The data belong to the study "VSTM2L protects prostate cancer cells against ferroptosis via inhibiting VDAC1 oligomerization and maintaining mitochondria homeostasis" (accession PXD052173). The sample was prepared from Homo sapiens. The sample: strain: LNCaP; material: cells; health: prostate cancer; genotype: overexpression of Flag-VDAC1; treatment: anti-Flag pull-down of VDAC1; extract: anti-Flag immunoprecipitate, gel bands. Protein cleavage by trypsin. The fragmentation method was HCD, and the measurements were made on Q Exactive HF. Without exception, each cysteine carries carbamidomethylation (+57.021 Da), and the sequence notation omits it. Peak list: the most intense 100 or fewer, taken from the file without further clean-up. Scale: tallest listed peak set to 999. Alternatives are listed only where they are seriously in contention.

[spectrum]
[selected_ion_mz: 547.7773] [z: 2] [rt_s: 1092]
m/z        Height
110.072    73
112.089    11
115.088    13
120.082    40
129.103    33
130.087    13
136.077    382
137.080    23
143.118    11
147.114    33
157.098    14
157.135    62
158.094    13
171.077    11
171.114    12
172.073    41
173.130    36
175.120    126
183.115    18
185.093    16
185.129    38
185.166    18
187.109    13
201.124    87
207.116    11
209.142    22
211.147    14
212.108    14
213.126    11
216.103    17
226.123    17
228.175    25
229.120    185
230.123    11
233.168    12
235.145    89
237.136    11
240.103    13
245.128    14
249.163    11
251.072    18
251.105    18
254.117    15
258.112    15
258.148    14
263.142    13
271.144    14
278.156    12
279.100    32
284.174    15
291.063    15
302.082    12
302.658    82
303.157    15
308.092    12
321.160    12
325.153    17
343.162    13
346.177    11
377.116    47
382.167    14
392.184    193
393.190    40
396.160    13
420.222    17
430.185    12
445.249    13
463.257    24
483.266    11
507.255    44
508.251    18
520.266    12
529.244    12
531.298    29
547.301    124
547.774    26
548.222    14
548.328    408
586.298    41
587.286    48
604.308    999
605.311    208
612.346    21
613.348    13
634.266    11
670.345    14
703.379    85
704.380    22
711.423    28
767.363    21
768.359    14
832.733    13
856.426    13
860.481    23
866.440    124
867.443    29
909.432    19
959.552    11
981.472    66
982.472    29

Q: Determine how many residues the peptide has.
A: 10 residues in total.

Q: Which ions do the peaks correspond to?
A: 112.089 immonium R-NH3, 136.077 immonium Y, 137.080 immonium Y+i, 157.098 internal-PS-CO, 158.094 y1-NH3, 175.120 y1, 185.093 internal-PS, 201.124 a2, 229.120 b2, 230.123 b2+i, 235.145 internal-YV-CO, 245.128 y2-NH3, 251.105 internal-DY-CO, 263.142 internal-YV, 279.100 internal-DY, 302.658 y6^2, 303.157 y6^2+i, 343.162 internal-PSSA, 392.184 b3, 393.190 b3+i, 420.222 y4, 507.255 y5, 586.298 y6-H2O, 587.286 y6-NH3, 604.308 y6, 605.311 y6+i, 703.379 y7, 704.380 y7+i, 866.440 y8, 867.443 y8+i, 981.472 y9, 982.472 y9+i

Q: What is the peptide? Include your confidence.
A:
1. LDYVPSSASR - very strong